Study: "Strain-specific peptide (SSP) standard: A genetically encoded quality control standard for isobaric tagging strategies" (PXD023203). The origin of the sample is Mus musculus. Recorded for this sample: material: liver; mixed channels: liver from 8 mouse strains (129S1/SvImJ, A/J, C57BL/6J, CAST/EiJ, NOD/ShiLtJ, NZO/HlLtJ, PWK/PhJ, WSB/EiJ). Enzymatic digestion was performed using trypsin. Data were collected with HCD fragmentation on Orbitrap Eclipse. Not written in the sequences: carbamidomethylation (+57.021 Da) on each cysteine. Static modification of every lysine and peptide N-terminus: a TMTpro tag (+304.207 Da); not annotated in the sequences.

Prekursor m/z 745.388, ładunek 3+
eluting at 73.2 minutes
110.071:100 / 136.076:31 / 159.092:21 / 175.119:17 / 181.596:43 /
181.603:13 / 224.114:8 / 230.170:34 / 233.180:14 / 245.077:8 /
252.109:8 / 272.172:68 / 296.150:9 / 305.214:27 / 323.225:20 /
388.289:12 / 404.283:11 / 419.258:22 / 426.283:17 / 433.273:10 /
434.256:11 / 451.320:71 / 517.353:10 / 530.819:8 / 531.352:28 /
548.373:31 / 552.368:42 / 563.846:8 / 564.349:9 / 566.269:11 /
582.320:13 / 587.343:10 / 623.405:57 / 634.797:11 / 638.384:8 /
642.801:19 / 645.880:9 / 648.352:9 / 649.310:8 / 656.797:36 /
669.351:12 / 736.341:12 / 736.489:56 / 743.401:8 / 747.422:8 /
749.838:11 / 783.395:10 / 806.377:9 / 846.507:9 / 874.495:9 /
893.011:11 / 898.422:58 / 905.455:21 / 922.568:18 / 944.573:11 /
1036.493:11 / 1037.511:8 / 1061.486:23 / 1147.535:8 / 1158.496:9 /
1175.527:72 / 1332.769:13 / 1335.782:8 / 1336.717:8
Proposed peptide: NYSNDYNHWLATK (confidence 99%)
Mods: only the fixed ones | Elemental formula: C89[13C]14H150N22[15N]4O29 | Theoretical neutral mass: 2233.1413 Da | Intensity explained: 55% | Backbone bonds with an ion: 12 of 12 | Specificity: one end was not made by the enzyme
Peak assignments: 451.320 y1; 552.368 y2; 623.405 y3; 736.489 y4; 922.568 y5; 587.343 y7^2+; 419.258 b1; 582.320 b2; 669.351 b3; 783.395 b4; 898.422 b5; 1061.486 b6; 1175.527 b7; 656.797 b8^2+; 749.838 b9^2+; 806.377 b10^2+; 1158.496 b7-17; 1147.535 a7; 224.114 int(NH-28); 252.109 int(NH); 110.071 H immonium; 136.076 Y immonium; 159.092 W immonium; 305.214 cleaved tag